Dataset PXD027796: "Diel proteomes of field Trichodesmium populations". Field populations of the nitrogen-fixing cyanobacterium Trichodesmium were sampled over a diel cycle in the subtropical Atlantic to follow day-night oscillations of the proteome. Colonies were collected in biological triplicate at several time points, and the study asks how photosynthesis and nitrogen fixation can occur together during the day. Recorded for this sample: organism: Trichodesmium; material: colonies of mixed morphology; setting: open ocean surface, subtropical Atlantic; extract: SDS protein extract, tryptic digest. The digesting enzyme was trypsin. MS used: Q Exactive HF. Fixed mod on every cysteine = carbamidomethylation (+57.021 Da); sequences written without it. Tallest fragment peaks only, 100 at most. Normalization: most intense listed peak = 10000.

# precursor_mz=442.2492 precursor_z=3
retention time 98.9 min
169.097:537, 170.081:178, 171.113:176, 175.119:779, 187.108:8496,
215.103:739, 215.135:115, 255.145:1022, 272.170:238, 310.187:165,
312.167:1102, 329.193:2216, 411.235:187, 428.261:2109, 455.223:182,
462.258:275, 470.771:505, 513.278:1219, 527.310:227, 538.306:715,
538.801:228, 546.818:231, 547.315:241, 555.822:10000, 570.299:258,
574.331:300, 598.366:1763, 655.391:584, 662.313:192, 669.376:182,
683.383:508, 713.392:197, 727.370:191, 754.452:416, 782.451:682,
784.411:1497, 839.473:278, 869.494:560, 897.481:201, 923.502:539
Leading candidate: DVGLRADGIVGPR
Estimated probability: 0.99
Close rivals: none
PTMs: none | Calculated monoisotopic mass: 1323.7259 Da | Mass error: -0.1 ppm | Intensity explained: 78% | Bonds covered: 9 of 12 | Precursor neutral mass: 1323.726 Da | Order not fixed by the main ion series: D1-V2, R5-A6, G8-I9
Marked peaks:
171.11: internal GL
175.12: y(1)
187.11: a(2)
215.10: b(2)
255.15: y(2)-NH3
272.17: y(2)
312.17: y(3)-NH3
329.19: y(3)
411.24: y(4)-NH3
428.26: y(4)
462.26: y(9)-NH3^2
470.77: y(9)^2
527.31: y(10)^2
546.82: y(11)-H2O^2
547.32: y(11)-NH3^2
555.82: y(11)^2
598.37: y(6)
713.39: y(7)
727.37: b(7)
897.48: b(9)
923.50: y(9)-NH3